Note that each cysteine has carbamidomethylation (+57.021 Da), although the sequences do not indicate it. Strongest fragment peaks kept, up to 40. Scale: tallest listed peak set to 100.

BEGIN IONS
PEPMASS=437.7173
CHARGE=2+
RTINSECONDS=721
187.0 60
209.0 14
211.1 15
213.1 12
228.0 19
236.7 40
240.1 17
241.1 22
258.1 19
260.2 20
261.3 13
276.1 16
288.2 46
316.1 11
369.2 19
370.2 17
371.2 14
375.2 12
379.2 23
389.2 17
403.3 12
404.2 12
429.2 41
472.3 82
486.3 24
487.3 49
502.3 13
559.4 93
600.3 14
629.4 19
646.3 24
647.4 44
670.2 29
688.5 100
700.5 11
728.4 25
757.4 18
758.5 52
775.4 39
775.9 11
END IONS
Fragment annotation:
m/z 276.1: y2
m/z 375.2: y3
m/z 472.3: y4
m/z 236.7: y4 2+
m/z 559.4: y5
m/z 688.5: y6
m/z 187.0: b2
m/z 316.1: b3
m/z 403.3: b4
m/z 700.5: b7
m/z 288.2: a3
Best hit: GEESPVTR (secure, 99%)
Chemical formula: C35H59N11O15; Monoisotopic mass: 873.4192 Da; Mass error: +1.0 ppm; Cleavages seen: 6 of 7; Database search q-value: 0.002; Protein: Protein unc-45 homolog A (Unc45a, Q99KD5); Organism: Mus musculus; Residues whose order the peaks leave open: G1-E2

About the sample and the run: The sample analysed here came from Mus musculus. Sample conditions: material: oncogene-expressing (E1A, HRas G12V) mouse embryonic fibroblasts; genotype: Rnf144b knockdown (shRNA); medium: DMEM with 10% FBS. Proteins were cut into peptides with trypsin. Recorded with HCD fragmentation (instrument: Orbitrap Eclipse). Expect fragment mass errors of up to 0.5 m/z.